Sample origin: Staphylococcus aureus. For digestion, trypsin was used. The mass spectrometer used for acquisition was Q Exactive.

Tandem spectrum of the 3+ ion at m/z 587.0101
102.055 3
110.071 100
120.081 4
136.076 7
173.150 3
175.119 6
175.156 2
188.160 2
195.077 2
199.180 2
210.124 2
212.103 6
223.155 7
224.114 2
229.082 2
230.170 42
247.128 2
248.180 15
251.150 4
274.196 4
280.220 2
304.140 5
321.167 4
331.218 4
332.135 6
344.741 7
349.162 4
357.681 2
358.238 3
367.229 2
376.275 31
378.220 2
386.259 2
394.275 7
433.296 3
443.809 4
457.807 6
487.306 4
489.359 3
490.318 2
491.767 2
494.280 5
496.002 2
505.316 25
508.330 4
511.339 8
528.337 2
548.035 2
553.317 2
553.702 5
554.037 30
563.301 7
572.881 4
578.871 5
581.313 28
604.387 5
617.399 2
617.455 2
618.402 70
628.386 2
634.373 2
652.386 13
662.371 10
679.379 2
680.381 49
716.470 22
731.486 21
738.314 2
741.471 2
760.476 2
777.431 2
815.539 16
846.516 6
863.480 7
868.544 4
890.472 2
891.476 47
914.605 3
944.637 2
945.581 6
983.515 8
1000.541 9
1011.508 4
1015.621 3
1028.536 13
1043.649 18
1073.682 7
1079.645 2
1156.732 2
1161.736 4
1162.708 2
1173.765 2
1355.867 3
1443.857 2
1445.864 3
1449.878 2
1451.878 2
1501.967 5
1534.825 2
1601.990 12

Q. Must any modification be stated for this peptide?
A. Reportable modification: yes; a TMT 6/10/11-plex tag on the N-terminus and a TMT 6/10/11-plex tag on K11.

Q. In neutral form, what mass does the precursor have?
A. M = (m/z − 1.00728) × 3 = 1758.008 Da.

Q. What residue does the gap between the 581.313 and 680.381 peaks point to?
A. The spacing comes out at 99.068. That corresponds to valine (V), residue mass 99.068.

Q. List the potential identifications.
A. (tmt)-TYSVPNHIIEK(tmt) [very high]

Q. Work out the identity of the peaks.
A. 376.275 = y1 | 505.316 = y2 | 618.402 = y3 | 731.486 = y4 | 868.544 = y5 | 1079.645 = y7 | 331.218 = b1 | 494.280 = b2 | 581.313 = b3 | 680.381 = b4 | 777.431 = b5 | 891.476 = b6 | 1028.536 = b7 | 487.306 = y2-H2O | 563.301 = b3-H2O | 662.371 = b4-H2O | 1011.508 = b7-NH3 | 553.317 = a3 | 652.386 = a4 | 863.480 = a6 | 1000.541 = a7 | 212.103 = int PN | 223.155 = int HI-CO | 251.150 = int HI | 349.162 = int PNH | 102.055 = E immonium | 110.071 = H immonium | 136.076 = Y immonium | 230.170 = whole tag